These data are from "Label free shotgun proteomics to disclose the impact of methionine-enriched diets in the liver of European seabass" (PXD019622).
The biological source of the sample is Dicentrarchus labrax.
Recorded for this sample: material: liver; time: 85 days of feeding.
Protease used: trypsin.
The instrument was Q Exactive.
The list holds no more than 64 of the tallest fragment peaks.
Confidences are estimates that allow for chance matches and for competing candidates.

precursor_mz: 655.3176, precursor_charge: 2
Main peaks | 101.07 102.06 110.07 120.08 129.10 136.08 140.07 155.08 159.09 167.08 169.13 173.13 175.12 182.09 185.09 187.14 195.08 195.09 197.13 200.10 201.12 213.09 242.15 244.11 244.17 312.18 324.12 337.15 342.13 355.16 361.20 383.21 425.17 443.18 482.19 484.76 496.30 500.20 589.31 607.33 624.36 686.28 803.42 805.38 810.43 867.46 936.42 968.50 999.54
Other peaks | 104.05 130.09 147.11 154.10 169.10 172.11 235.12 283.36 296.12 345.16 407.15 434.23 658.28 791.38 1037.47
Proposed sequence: (pyro)-QTETGWQLAHR
Match confidence: 99%
Alternatives: none
Modifications: cyclisation to pyroglutamate on the N-terminus
Calculated mass: 1308.6211 Da
Precursor mass error: -0.3 ppm
Share of listed intensity explained: 67%
Bonds covered: 9 of 10
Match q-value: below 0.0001
Neutral mass: 1308.621 Da
Residues the ladder does not order: Q1-T2
Interpreted peaks: 175.12 y1+, 383.21 y3+, 624.36 y5+, 496.30 y4+, 482.19 b5-H2O+, 312.18 y2+, 867.46 y7+, 159.09 immonium W, 102.06 immonium E, 213.09 b2+, 810.43 y6+, 242.15 int. QL, 185.09 a2+, 425.17 b4-H2O+, 110.07 immonium H, 500.20 b5+, 686.28 b6+, 244.11 int. GW, 484.76 y8++, 195.08 b2-H2O+, 101.07 immonium Q, 443.18 b4+, 968.50 y8+, 607.33 y5-NH3+, 342.13 b3+, 324.12 b3-H2O+, 658.28 a6+, 345.16 int. TGW, 434.23 y7++